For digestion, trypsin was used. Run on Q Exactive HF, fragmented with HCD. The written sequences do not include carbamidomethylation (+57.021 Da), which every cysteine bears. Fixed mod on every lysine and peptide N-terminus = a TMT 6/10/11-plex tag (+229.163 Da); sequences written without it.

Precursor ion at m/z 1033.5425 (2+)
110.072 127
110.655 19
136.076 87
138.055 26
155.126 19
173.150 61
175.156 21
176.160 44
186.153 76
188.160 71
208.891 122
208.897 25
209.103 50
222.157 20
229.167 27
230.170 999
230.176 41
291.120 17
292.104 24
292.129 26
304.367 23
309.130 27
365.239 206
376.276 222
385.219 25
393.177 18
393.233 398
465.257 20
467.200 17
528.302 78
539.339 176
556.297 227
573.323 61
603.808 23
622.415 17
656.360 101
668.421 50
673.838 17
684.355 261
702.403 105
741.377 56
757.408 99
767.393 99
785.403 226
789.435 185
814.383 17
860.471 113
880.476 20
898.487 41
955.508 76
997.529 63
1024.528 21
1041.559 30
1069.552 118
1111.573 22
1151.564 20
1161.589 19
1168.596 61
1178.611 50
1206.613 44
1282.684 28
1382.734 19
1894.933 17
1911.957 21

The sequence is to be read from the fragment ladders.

The neutral mass is 2065.070 Da for the 2+ precursor at m/z 1033.5425.

The y ladder begins at 19.018 (water plus a proton) and is read from the C-terminus:
y1 376.276: +357.258 = K(+229.16)
y2 539.339: +163.063 = Y
y3 702.403: +163.064 = Y
y4 789.435: +87.032 = S
y5 860.471: +71.036 = A
y6 997.529: +137.058 = H
y7 1111.573: +114.044 = N
y8 1168.596: +57.023 = G
y10 1382.734: +214.138 = a mass that would fit L/I + T
Delta mass, final y ion to intact peptide (MH+): 683.34 = an open gap

Beginning at a proton (1.007), read the b ions from the N-terminus:
b1 393.233: +392.226 = Y with the terminal +229.16
b2 556.297: +163.064 = Y
b3 684.355: +128.058 = Q
b4 785.403: +101.048 = T
b5 898.487: +113.084 = L/I
b6 955.508: +57.021 = G
b7 1069.552: +114.044 = N
b8 1206.613: +137.061 = H

Match: YYQTIGNHASYYK, calculated mass 2065.067 Da. Telling L from I takes more than these masses.

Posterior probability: 0.99
Annotation: immonium H at 110.072 | immonium Y at 136.076 | int. HA at 209.103 | cleaved tag at 230.170 | int. YQ at 292.129 | int. GNH at 309.130 | a1 at 365.239 | y1 at 376.276 | int. YQT at 393.177 | b1 at 393.233 | a2 at 528.302 | y2 at 539.339 | b2 at 556.297 | b8++ at 603.808 | a3 at 656.360 | b10-H2O++ at 673.838 | b3 at 684.355 | y3 at 702.403 | a4 at 757.408 | b4-H2O at 767.393 | b4 at 785.403 | y4 at 789.435 | y5 at 860.471 | b5-H2O at 880.476 | b5 at 898.487 | b6 at 955.508 | y6 at 997.529 | precursor-H2O++ at 1024.528 | a7 at 1041.559 | b7 at 1069.552 | y7 at 1111.573 | y8-NH3 at 1151.564 | y8 at 1168.596 | a8 at 1178.611 | b8 at 1206.613 | y10 at 1382.734